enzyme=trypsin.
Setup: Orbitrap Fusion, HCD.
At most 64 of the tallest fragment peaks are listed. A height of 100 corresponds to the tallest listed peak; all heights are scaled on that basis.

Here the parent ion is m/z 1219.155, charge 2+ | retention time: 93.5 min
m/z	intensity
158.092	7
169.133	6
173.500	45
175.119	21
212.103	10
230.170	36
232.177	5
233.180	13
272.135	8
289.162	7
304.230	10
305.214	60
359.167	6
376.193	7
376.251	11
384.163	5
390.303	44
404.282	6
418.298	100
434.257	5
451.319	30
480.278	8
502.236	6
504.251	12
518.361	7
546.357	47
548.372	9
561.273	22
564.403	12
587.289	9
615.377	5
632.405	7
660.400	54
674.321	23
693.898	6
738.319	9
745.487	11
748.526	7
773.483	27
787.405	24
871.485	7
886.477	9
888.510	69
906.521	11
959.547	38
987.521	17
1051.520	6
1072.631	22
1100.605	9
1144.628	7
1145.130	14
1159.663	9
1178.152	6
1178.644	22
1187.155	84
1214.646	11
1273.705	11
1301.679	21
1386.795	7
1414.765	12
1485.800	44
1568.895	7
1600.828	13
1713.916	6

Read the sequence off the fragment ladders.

Neutral mass 2436.295 Da (precursor m/z 1219.155, 2+).

y-ion series, C-terminus onward, starting at 19.018 (water plus a proton):
y1 175.119: +156.101 = R
y2 289.162: +114.043 = N
y3 376.193: +87.031 = S
y4 504.251: +128.058 = Q
y6 738.319: +234.068 = a mass that would fit M(+15.99) + S
y 1051.520: +313.201 = a gap (residues unknown)
From the last y ion to the intact peptide (MH+): 1385.78 = a gap (residues unknown)

Beginning at a proton (1.007), read the b ions from the N-terminus:
b1 418.298: +417.291 = L/I with the terminal +304.21
b2 546.357: +128.059 = Q
b3 660.400: +114.043 = N
b4 773.483: +113.083 = L/I
b5 888.510: +115.027 = D
b6 959.547: +71.037 = A
b7 1072.631: +113.084 = L/I
b8 1159.663: +87.032 = S
b9 1273.705: +114.042 = N
b10 1386.795: +113.090 = L/I

Sequence with mass gaps: [TMTpro]-LQNLDALSNL[313.201][234.068]QSNR. Mass does not tell L from I, so L stands for either.

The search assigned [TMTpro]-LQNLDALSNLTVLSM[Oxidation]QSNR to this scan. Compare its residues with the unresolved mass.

313.201: TVL, 313.200 by calculation
234.068: SM[Oxidation], 234.067 by calculation
Whole peptide: calculated 2436.297 Da, measured 2436.295.

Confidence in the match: very high
Matched peaks:
m/z 158.092: y(1)-NH3
m/z 175.119: y(1)
m/z 272.135: y(2)-NH3
m/z 289.162: y(2)
m/z 305.214: whole tag
m/z 359.167: y(3)-NH3
m/z 376.193: y(3)
m/z 390.303: a(1)
m/z 418.298: b(1)
m/z 504.251: y(4)
m/z 518.361: a(2)
m/z 546.357: b(2)
m/z 587.289: y(5)-CH4SO
m/z 632.405: a(3)
m/z 660.400: b(3)
m/z 674.321: y(6)-CH4SO
m/z 738.319: y(6)
m/z 745.487: a(4)
m/z 773.483: b(4)
m/z 787.405: y(7)-CH4SO
m/z 871.485: b(5)-NH3
m/z 886.477: y(8)-CH4SO
m/z 888.510: b(5)
m/z 959.547: b(6)
m/z 987.521: y(9)-CH4SO
m/z 1051.520: y(9)
m/z 1072.631: b(7)
m/z 1100.605: y(10)-CH4SO
m/z 1159.663: b(8)
m/z 1187.155: precursor-CH4SO 2+
m/z 1214.646: y(11)-CH4SO
m/z 1273.705: b(9)
m/z 1301.679: y(12)-CH4SO
m/z 1386.795: b(10)
m/z 1414.765: y(13)-CH4SO
m/z 1485.800: y(14)-CH4SO
m/z 1568.895: b(12)-H2O
m/z 1600.828: y(15)-CH4SO
m/z 1713.916: y(16)-CH4SO